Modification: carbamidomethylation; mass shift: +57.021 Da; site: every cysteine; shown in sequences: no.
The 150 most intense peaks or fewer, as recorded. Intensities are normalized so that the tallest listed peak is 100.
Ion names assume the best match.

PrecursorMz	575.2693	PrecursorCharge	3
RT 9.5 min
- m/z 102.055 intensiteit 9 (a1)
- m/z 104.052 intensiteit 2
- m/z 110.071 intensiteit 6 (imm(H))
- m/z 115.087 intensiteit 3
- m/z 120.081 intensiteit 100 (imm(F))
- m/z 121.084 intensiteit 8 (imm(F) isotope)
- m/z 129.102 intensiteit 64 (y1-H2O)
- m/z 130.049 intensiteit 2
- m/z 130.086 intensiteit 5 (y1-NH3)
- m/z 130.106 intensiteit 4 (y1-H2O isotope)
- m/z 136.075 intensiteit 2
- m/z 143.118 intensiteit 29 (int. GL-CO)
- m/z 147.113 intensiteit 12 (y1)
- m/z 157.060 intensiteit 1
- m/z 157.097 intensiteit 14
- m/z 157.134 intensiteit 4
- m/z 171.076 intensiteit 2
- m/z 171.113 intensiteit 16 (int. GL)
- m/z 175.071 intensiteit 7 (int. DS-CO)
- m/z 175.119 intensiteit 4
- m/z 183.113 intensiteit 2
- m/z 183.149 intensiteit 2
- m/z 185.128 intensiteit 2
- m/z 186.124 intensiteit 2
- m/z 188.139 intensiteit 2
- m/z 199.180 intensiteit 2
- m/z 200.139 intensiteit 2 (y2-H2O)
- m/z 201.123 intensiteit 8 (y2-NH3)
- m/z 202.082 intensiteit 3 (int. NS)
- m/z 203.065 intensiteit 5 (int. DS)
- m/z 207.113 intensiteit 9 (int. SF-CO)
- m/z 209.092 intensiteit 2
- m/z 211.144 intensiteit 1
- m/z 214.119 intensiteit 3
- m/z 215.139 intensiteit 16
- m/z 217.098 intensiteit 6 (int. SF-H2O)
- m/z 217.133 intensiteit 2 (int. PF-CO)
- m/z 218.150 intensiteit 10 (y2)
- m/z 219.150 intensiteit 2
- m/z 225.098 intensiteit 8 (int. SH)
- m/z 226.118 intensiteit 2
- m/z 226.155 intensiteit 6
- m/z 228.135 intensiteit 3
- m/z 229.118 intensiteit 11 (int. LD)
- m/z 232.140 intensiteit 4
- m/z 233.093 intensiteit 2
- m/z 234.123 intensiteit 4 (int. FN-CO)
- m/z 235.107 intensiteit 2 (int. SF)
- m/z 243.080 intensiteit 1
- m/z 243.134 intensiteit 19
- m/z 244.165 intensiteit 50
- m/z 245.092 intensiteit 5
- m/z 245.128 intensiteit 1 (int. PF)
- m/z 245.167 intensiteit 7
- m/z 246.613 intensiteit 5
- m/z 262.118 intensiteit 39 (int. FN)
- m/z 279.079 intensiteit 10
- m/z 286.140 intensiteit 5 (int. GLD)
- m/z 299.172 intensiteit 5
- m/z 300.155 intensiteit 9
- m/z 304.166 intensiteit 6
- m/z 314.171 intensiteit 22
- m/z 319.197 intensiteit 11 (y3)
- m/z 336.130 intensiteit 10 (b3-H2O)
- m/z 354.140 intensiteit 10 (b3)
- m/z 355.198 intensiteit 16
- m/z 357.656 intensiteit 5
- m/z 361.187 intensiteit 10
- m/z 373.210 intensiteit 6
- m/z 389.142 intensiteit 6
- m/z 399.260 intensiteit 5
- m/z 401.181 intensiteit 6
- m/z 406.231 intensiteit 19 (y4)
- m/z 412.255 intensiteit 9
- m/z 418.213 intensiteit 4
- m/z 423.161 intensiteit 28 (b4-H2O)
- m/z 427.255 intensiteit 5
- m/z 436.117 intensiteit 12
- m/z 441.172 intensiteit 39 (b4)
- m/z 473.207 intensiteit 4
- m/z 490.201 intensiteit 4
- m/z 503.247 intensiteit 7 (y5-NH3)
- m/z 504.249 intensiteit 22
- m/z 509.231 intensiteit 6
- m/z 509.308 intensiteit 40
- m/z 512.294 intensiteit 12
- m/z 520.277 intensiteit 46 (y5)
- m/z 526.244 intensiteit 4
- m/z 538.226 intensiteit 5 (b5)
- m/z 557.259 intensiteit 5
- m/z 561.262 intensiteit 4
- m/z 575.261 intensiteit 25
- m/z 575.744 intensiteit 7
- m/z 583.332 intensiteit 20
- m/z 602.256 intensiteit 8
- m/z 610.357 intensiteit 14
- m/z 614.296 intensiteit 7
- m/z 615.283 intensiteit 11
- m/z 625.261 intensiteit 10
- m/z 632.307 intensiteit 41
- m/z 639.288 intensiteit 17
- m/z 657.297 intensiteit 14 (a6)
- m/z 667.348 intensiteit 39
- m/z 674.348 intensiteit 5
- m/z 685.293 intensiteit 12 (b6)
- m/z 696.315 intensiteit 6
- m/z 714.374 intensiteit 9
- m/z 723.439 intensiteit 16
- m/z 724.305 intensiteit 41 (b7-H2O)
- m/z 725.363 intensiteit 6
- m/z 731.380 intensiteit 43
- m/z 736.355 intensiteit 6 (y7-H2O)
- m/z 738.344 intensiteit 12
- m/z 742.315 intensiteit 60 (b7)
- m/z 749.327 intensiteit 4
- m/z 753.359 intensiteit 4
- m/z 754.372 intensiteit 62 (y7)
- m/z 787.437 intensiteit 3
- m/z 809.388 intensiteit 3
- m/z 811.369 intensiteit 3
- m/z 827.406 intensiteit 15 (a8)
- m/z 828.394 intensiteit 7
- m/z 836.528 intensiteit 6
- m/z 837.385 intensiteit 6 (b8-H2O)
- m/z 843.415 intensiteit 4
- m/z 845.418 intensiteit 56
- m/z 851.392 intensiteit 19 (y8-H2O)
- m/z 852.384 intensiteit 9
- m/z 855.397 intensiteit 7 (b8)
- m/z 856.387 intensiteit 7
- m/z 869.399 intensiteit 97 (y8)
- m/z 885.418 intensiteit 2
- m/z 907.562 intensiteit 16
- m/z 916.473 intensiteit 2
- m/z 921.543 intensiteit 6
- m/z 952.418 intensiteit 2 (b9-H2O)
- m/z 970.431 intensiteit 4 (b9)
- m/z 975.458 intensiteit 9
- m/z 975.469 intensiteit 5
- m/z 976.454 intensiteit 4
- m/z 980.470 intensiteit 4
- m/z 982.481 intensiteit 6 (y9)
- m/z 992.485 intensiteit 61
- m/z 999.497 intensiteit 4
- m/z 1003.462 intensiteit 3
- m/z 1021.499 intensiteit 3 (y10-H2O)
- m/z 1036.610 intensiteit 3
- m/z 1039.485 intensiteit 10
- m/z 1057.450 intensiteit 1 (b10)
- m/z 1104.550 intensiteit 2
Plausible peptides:
* ESHSPFGLDSFNSTAK, probability 0.99
PTMs: none
Mass error: +0.7 ppm
Matched intensity: 49%
Bond coverage: 13 of 15
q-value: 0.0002
Neutral mass: 1722.786 Da

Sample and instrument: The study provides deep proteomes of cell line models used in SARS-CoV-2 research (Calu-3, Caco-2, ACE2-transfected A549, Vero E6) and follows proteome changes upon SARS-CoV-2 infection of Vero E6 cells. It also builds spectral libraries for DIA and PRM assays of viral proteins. Experimental condition: material: cells. Enzymatic digestion was performed using trypsin. Analysis was carried out on Orbitrap Fusion Lumos.